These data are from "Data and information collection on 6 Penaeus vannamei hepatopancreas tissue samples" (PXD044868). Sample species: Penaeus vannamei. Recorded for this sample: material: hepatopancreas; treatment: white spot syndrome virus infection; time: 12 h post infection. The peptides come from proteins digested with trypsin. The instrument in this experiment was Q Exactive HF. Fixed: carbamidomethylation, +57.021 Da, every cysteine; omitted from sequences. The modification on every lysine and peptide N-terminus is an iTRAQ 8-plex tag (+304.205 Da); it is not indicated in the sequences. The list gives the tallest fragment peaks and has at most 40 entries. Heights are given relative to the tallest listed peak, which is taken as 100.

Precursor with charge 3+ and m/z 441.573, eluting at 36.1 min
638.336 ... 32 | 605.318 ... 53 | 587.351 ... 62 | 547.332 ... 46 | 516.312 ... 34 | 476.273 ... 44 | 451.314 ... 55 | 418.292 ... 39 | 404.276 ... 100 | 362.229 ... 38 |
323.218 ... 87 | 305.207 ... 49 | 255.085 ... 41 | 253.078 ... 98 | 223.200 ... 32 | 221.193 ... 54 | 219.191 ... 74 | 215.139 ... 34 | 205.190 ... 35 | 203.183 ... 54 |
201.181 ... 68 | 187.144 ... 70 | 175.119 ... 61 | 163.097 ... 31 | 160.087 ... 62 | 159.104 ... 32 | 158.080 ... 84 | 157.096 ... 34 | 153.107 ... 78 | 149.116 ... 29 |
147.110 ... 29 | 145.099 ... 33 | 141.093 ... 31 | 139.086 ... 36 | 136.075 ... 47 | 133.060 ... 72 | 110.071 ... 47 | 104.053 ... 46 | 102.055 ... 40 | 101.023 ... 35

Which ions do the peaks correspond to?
[(587.351, "y(5)"), (175.119, "y(1)"), (605.318, "b(3)"), (104.053, "immonium M"), (476.273, "b(2)"), (102.055, "immonium E"), (362.229, "b(1)"), (516.312, "y(4)")]

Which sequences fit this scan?
GNEMAEVLR
Match confidence: almost certain

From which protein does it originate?
H(+)-transporting two-sector ATPase (C7M84_024581, A0A3R7MHZ7), residues 248 to 256.

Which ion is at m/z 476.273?
At m/z 476.273 the ion is b(2), which denotes the first 2 residues (GN), charge 1+.